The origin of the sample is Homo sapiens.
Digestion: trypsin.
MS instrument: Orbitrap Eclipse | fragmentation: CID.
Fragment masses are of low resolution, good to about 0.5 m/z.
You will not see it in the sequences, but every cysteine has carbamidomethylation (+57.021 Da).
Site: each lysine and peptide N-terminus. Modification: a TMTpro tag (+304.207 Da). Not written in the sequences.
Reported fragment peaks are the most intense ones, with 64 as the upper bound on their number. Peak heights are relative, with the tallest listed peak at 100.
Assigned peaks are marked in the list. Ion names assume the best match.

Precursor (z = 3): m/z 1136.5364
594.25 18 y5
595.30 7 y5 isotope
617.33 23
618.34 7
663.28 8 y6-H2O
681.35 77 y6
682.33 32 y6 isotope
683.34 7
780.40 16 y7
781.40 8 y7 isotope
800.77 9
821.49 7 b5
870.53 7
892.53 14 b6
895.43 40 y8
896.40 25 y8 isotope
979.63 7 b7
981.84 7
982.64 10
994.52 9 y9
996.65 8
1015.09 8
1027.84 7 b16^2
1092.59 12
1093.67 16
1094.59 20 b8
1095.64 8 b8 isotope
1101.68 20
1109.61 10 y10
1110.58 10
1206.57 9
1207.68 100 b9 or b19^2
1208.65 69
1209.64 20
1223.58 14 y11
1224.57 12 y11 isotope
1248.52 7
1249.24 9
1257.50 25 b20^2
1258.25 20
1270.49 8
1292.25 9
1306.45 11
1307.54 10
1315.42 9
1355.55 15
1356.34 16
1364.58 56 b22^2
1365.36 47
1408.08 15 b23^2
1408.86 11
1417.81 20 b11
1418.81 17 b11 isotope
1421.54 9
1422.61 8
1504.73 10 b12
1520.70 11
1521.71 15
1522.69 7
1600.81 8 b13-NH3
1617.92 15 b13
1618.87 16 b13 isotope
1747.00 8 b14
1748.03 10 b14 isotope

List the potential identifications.
LMSANASDLPLSIECFMNDVDVSGTM(ox)NR [almost certain]

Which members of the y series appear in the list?
y5, y6, y7, y8, y9, y10 and y11.